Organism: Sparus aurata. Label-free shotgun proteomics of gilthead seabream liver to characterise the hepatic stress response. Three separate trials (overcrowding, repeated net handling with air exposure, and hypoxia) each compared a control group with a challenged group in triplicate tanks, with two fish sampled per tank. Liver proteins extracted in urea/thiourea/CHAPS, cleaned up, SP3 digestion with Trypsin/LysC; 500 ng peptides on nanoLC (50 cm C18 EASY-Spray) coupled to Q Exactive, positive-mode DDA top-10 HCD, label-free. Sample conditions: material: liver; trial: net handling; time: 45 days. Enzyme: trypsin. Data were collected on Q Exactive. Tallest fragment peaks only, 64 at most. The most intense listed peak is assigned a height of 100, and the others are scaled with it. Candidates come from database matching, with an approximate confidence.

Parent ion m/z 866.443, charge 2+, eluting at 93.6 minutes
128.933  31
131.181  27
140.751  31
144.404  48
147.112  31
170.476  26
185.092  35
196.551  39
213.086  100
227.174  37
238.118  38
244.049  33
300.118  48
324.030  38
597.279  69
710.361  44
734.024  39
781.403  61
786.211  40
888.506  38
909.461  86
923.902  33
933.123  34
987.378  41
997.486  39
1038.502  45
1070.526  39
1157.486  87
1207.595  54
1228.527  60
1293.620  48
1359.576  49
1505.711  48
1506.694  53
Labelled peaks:
* 909.461 = y7+
* 597.279 = y4+
* 781.403 = y6+
* 300.118 = int PDS
* 1293.620 = y11+
* 1505.711 = y13+
* 1038.502 = y8+
* 710.361 = y5+
* 227.174 = b2+
Candidate peptides:
- LIPDSPAEQALMYQR	almost certain
Chemical formula: C76H122N20O24S; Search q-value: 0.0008; Protein match: Glutathione S-transferase rho (LOC115578778, A0A671U177); Protein's organism: Sparus aurata; Observed mass: 1730.871 Da; Cleavage: one end was not made by the enzyme; Order taken from the database: P3-D4, S5-A7, M12-R15